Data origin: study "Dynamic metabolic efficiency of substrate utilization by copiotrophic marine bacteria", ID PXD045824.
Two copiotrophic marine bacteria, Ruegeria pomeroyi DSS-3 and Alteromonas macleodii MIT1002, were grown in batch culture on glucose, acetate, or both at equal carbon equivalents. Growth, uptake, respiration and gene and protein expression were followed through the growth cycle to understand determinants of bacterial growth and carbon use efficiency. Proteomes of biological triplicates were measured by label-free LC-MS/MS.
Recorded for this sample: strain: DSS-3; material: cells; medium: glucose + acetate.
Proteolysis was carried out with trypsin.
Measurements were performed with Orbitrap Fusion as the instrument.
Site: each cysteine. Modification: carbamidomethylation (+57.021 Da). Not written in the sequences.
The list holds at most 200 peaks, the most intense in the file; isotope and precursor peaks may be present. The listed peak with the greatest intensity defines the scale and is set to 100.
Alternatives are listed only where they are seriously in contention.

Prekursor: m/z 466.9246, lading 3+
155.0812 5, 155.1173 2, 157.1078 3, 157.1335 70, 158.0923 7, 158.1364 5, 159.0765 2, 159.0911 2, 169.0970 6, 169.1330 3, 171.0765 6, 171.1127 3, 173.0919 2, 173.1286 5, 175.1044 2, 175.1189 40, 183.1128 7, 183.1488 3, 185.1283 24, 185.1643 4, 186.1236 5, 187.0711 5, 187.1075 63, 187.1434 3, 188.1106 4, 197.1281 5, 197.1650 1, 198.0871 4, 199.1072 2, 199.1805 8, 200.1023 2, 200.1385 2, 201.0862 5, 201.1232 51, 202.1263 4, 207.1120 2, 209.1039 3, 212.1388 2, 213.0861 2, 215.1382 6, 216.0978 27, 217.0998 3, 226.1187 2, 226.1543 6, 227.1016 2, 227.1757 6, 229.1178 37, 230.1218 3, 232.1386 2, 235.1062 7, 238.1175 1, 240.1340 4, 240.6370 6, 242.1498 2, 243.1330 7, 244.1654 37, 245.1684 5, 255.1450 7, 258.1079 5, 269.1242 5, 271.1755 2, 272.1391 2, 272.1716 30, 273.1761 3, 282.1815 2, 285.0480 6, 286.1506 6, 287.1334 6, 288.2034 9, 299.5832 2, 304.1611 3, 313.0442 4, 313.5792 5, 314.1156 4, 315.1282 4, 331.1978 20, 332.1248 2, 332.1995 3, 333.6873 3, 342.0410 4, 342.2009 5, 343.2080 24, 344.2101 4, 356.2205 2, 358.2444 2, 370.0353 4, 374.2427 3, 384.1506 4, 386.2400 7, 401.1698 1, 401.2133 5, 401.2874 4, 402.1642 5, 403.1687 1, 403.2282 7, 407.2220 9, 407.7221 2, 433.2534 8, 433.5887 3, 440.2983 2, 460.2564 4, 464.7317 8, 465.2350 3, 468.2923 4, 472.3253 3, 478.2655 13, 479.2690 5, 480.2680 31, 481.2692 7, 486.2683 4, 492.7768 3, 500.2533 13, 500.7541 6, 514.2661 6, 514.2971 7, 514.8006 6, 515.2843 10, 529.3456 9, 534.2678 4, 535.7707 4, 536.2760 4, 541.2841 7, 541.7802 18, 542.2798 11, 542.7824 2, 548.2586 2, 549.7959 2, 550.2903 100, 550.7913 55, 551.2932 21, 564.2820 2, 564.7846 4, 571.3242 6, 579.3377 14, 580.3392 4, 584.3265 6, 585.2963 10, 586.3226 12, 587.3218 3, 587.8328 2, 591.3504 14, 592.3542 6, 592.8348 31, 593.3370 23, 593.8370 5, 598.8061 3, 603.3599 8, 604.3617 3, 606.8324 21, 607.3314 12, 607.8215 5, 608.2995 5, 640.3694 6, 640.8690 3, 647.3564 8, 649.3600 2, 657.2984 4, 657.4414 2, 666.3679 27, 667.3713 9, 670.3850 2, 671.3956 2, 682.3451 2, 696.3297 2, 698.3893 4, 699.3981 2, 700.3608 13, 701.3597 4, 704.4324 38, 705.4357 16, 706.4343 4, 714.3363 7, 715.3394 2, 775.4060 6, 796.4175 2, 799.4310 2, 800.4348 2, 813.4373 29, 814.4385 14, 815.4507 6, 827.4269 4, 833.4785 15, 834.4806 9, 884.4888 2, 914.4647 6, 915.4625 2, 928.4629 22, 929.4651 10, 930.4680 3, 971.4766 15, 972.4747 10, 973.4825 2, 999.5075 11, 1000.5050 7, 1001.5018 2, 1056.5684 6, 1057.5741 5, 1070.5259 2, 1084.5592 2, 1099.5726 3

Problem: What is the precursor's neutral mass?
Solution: Evaluating 3 × (m/z − 1.00728) gives 1397.752 Da.

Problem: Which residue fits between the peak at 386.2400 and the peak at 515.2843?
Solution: Gap: 129.0443 | Match: glutamate (E) | Residue mass: 129.0426

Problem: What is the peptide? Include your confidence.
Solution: KGSLEALERDLPA
Confidence: almost certain

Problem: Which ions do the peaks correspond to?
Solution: 169.0970 b2-NH3, 186.1236 b2, 187.1075 y2, 188.1106 y2 13C, 255.1450 b3-H2O, 282.1815 y3-H2O, 358.2444 a4, 386.2400 b4, 407.2220 y7 2+, 407.7221 y7 2+ 13C, 492.7768 b9 2+, 515.2843 b5, 541.2841 b10-H2O 2+, 541.7802 b10-NH3 2+, 542.2798 b10-NH3 2+ 13C, 542.7824 b10-NH3 2+ 13C2, 550.2903 b10 2+, 550.7913 b10 2+ 13C, 551.2932 b10 2+ 13C2, 571.3242 y5, 586.3226 b6, 587.3218 b6 13C, 598.8061 y11-NH3 2+, 606.8324 b11 2+, 607.3314 b11 2+ 13C, 682.3451 y6-H2O, 700.3608 y6, 701.3597 y6 13C, 796.4175 y7-NH3, 884.4888 y8, 1099.5726 b10

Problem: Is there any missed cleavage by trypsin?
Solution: Missed cleavage count: 2; located after K1 and R9.

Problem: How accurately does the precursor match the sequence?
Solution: Against the calculated m/z of 466.9244, the error is +0.4 ppm.